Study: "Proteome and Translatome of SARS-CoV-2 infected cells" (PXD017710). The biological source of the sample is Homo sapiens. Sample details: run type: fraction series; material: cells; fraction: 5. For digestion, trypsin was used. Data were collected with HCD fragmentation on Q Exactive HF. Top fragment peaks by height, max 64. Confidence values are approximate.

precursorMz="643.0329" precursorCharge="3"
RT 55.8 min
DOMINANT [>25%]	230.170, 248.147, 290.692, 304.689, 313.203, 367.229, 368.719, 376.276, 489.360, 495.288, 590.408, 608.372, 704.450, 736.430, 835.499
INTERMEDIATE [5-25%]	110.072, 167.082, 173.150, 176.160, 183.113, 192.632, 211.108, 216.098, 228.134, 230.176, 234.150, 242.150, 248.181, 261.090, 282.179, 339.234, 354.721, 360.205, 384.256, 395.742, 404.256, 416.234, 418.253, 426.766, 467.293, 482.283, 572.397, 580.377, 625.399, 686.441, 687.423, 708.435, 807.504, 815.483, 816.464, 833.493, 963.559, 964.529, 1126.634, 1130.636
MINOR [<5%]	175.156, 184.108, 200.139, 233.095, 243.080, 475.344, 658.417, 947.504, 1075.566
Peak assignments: 376.276 = y1 +K[TMT6plex], 489.360 = y2 +L, 590.408 = y3 +T, 704.450 = y4 +N, 833.493 = y5 +E, 964.529 = y6 +M, 367.229 = b1 +[TMT6plex]-H, 495.288 = b2 +Q, 248.147 = b2^2, 608.372 = b3 +L, 304.689 = b3^2, 736.430 = b4 +Q, 368.719 = b4^2, 835.499 = b5 +V, 418.253 = b5^2, 963.559 = b6 +Q, 482.283 = b6^2, 572.397 = y3-H2O, 686.441 = y4-H2O, 687.423 = y4-NH3, 815.483 = y5-H2O, 816.464 = y5-NH3, 947.504 = y6-NH3, 1075.566 = y7-NH3, 360.205 = b4-NH3^2, 339.234 = a1, 467.293 = a2, 580.377 = a3, 708.435 = a4, 807.504 = a5, 200.139 = internal QV-CO, 216.098 = internal NT, 228.134 = internal QV, 233.095 = internal ME-CO, 242.150 = internal QL, 243.080 = internal ME-H2O, 261.090 = internal ME, 110.072 = Imm-H, 230.170 = tag ion
Possible peptides:
* [TMT6plex]-HQLQVQMENTLK[TMT6plex] (99%)
PTMs: a TMT 6/10/11-plex tag on the N-terminus and a TMT 6/10/11-plex tag on K12
Elemental formula: C78[13C]8H145N21[15N]2O24S
Calculated monoisotopic mass: 1926.0763 Da
Share of listed intensity explained: 82%
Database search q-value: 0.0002
From protein: Early endosome antigen 1 (EEA1, Q15075)
Protein positions: 899-910
Order taken from the database: none